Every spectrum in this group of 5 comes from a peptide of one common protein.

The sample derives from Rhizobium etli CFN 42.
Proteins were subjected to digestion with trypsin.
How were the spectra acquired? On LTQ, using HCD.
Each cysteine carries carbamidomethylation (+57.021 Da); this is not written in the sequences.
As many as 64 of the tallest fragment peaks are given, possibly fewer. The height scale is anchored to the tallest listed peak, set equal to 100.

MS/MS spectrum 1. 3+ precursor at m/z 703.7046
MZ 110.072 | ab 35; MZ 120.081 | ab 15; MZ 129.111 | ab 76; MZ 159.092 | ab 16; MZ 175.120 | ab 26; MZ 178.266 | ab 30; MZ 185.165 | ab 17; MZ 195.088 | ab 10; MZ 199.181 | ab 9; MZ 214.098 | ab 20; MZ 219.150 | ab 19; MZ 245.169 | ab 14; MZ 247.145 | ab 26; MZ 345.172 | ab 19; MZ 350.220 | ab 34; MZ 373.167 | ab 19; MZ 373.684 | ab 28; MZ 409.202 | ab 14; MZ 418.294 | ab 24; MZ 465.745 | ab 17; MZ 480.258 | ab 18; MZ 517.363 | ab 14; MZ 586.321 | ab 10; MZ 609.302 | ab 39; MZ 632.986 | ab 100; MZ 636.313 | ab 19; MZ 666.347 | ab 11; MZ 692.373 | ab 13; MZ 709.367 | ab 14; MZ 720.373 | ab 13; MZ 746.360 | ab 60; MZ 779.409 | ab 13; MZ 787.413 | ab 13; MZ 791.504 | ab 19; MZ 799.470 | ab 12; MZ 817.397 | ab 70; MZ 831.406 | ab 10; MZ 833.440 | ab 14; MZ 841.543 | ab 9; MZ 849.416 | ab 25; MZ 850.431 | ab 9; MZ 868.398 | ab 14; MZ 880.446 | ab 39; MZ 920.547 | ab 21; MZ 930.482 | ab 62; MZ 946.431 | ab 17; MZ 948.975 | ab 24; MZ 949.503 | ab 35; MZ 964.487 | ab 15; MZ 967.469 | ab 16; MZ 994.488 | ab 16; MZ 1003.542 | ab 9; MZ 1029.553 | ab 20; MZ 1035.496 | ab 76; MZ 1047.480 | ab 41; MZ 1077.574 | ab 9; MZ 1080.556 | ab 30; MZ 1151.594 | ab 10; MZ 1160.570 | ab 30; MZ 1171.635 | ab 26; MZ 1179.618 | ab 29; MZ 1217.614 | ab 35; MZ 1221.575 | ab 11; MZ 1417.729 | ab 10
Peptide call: LVHGEGVSIGMVLAHEFSAR (0.99)
Fragment assignments: 175.120 -> y1+ | 480.258 -> y4+ | 609.302 -> y5+ | 746.360 -> y6+ | 373.684 -> y6++ | 817.397 -> y7+ | 409.202 -> y7++ | 930.482 -> y8+ | 465.745 -> y8++ | 1029.553 -> y9+ | 1217.614 -> y11+ | 1417.729 -> y13+ | 709.367 -> y13++ | 787.413 -> y15++ | 880.446 -> y17++ | 948.975 -> y18++ | 632.986 -> y18+++ | 350.220 -> b3+ | 692.373 -> b7+ | 779.409 -> b8+ | 1080.556 -> b11+ | 1179.618 -> b12+ | 185.165 -> a2+ | 195.088 -> int(HG) | 110.072 -> imm H | 120.081 -> imm F

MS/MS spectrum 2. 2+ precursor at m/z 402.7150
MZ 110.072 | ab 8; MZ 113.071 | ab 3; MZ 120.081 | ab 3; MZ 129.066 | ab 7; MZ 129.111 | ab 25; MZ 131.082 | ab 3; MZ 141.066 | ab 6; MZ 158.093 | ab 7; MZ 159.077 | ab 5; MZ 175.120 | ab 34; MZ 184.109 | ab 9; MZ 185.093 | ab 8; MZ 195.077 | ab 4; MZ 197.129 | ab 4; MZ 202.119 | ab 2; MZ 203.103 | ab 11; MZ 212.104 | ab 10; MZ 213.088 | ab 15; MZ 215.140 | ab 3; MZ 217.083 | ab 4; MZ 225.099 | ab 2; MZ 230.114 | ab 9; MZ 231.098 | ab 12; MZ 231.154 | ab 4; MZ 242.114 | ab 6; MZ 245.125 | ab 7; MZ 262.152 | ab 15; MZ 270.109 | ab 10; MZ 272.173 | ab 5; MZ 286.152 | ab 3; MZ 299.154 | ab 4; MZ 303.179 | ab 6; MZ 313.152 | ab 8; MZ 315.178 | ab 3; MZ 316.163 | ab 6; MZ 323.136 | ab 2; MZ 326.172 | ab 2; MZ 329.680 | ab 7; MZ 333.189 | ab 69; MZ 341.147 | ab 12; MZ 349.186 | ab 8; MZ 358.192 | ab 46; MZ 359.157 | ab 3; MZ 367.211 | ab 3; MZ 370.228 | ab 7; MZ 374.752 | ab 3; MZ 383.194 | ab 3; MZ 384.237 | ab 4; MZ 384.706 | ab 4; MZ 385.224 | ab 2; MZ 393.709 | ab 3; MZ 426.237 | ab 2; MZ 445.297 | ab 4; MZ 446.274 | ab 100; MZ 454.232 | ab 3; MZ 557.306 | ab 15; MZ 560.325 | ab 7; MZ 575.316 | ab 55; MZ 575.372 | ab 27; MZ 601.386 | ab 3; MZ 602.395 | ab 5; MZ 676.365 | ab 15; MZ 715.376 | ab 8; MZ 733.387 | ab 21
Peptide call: AGTEIASR (0.99)
Fragment assignments: 175.120 -> y1+ | 262.152 -> y2+ | 333.189 -> y3+ | 446.274 -> y4+ | 575.316 -> y5+ | 676.365 -> y6+ | 733.387 -> y7+ | 129.066 -> b2+ | 230.114 -> b3+ | 359.157 -> b4+ | 158.093 -> y1-NH3+ | 245.125 -> y2-NH3+ | 315.178 -> y3-H2O+ | 316.163 -> y3-NH3+ | 557.306 -> y5-H2O+ | 329.680 -> y6-H2O++ | 715.376 -> y7-H2O+ | 358.192 -> y7-H2O++ | 212.104 -> b3-H2O+ | 341.147 -> b4-H2O+ | 454.232 -> b5-H2O+ | 202.119 -> a3+ | 393.709 -> p-H2O++ | 131.082 -> int(GT-CO) | 141.066 -> int(GT-H2O) | 159.077 -> int(GT) | 203.103 -> int(TE-CO) | 213.088 -> int(TE-H2O) | 231.098 -> int(TE)

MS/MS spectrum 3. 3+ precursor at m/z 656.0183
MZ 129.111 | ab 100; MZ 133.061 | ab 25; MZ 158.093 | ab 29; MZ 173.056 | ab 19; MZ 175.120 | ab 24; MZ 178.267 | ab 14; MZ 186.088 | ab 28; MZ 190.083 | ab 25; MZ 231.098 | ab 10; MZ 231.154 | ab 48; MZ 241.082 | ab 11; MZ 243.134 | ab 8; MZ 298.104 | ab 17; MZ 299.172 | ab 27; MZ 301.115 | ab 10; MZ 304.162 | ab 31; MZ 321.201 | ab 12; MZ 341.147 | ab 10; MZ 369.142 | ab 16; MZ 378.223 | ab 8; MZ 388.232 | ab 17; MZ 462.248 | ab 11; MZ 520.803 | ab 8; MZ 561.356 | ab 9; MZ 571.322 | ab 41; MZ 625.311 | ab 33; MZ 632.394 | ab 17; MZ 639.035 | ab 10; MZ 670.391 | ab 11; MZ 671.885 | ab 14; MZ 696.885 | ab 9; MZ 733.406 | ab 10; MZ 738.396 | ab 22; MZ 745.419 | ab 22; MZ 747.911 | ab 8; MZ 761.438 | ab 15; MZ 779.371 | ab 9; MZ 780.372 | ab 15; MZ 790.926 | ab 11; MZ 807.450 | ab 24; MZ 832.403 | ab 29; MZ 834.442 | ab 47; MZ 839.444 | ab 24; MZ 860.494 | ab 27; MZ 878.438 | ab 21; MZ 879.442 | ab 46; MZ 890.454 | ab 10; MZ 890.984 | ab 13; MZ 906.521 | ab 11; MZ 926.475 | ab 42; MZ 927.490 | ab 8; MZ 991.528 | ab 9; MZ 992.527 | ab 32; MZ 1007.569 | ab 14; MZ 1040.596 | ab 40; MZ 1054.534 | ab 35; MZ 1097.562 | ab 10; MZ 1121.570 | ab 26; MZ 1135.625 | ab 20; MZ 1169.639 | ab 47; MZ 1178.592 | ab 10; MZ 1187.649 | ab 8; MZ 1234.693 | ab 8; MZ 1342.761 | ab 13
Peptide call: NAISSTSAVQTVHVPLGER (0.99)
Fragment assignments: 175.120 -> y1+ | 304.162 -> y2+ | 571.322 -> y5+ | 670.391 -> y6+ | 807.450 -> y7+ | 906.521 -> y8+ | 1007.569 -> y9+ | 1135.625 -> y10+ | 1234.693 -> y11+ | 696.885 -> y13++ | 790.926 -> y15++ | 834.442 -> y16++ | 890.984 -> y17++ | 186.088 -> b2+ | 299.172 -> b3+ | 158.093 -> a2+

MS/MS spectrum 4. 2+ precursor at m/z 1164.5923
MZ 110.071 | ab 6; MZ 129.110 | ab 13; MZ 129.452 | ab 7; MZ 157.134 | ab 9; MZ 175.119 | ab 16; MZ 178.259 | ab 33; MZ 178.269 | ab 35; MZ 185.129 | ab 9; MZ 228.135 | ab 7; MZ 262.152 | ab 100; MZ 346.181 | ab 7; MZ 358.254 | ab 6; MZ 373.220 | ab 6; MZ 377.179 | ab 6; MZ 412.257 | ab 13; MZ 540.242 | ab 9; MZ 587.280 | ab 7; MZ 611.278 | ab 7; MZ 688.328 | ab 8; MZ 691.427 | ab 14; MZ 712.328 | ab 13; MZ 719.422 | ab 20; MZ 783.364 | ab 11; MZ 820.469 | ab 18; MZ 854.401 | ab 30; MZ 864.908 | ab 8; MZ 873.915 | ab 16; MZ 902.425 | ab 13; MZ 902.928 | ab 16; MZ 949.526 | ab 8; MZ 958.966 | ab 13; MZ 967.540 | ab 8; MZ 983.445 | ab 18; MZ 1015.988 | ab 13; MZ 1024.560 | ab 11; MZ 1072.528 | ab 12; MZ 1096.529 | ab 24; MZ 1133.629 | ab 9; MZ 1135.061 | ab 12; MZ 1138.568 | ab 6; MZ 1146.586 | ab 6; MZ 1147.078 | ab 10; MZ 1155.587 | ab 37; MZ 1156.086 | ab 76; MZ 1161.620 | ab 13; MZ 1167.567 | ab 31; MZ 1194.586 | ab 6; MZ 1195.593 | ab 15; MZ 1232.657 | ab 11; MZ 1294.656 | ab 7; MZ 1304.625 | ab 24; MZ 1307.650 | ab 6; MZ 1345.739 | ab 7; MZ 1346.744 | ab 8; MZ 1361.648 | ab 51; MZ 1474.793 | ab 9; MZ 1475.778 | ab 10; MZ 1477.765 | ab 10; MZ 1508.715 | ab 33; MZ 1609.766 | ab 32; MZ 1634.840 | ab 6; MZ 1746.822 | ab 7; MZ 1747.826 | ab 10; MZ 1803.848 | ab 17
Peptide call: ALLNLGHTFGHALEAATAYDSR (0.99)
Fragment assignments: 175.119 -> y1+ | 262.152 -> y2+ | 377.179 -> y3+ | 540.242 -> y4+ | 611.278 -> y5+ | 712.328 -> y6+ | 783.364 -> y7+ | 854.401 -> y8+ | 983.445 -> y9+ | 1096.529 -> y10+ | 1167.567 -> y11+ | 1304.625 -> y12+ | 1361.648 -> y13+ | 1508.715 -> y14+ | 1609.766 -> y15+ | 1746.822 -> y16+ | 873.915 -> y16++ | 1803.848 -> y17+ | 902.425 -> y17++ | 958.966 -> y18++ | 1015.988 -> y19++ | 1072.528 -> y20++ | 185.129 -> b2+ | 412.257 -> b4+ | 719.422 -> b7+ | 820.469 -> b8+ | 967.540 -> b9+ | 1024.560 -> b10+ | 1161.620 -> b11+ | 1232.657 -> b12+ | 1345.739 -> b13+ | 1474.793 -> b14+ | 864.908 -> y16-H2O++ | 949.526 -> b9-H2O+ | 157.134 -> a2+ | 691.427 -> a7+ | 1133.629 -> a11+ | 1155.587 -> p-H2O++ | 1156.086 -> p-NH3++ | 228.135 -> int(LN) | 110.071 -> imm H | 902.928 -> y17++ M+1 | 1346.744 -> b13+ M+1 | 1747.826 -> y16+ M+1

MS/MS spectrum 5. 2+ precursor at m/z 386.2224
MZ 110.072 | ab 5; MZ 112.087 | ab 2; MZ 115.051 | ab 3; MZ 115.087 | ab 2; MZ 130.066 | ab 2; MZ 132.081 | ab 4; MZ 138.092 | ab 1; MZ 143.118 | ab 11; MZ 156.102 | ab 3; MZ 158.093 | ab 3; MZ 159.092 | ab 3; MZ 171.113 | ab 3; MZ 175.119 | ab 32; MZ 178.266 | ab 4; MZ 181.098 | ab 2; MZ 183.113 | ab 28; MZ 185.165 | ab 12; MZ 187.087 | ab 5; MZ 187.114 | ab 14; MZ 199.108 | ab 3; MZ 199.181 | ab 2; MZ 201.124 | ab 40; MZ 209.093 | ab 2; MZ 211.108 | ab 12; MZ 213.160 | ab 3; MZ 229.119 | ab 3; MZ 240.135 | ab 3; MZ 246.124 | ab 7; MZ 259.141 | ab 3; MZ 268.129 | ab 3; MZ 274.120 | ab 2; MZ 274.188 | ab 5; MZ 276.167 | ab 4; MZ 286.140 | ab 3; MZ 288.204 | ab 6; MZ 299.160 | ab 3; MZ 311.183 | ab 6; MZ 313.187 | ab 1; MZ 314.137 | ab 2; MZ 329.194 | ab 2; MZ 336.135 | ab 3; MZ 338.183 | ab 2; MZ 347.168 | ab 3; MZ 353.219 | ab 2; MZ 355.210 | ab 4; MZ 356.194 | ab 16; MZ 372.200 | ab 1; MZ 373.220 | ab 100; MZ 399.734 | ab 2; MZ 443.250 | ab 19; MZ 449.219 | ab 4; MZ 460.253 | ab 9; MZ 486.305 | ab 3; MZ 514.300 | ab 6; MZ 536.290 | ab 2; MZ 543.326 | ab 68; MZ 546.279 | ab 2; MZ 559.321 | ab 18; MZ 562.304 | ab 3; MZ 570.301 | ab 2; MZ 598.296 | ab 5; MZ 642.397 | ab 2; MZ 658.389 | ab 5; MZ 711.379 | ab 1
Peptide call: EVGLPTR (0.99)
Fragment assignments: 175.119 -> y1+ | 276.167 -> y2+ | 373.220 -> y3+ | 486.305 -> y4+ | 543.326 -> y5+ | 642.397 -> y6+ | 229.119 -> b2+ | 286.140 -> b3+ | 158.093 -> y1-NH3+ | 259.141 -> y2-NH3+ | 355.210 -> y3-H2O+ | 356.194 -> y3-NH3+ | 313.187 -> y6-NH3++ | 211.108 -> b2-H2O+ | 268.129 -> b3-H2O+ | 201.124 -> a2+ | 143.118 -> int(GL-CO) | 171.113 -> int(GL) | 181.098 -> int(PT-H2O) | 199.108 -> int(PT) | 112.087 -> imm R-NH3

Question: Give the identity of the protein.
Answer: 3-dehydroquinate synthase (aroB, Q2K3L3).

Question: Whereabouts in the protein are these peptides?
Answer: NAISSTSAVQTVHVPLGER (2-20), AGTEIASR (34-41), ALLNLGHTFGHALEAATAYDSR (251-272), LVHGEGVSIGMVLAHEFSAR (274-293), EVGLPTR (311-317).

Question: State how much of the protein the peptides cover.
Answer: Coverage = 76/377 residues = 20%.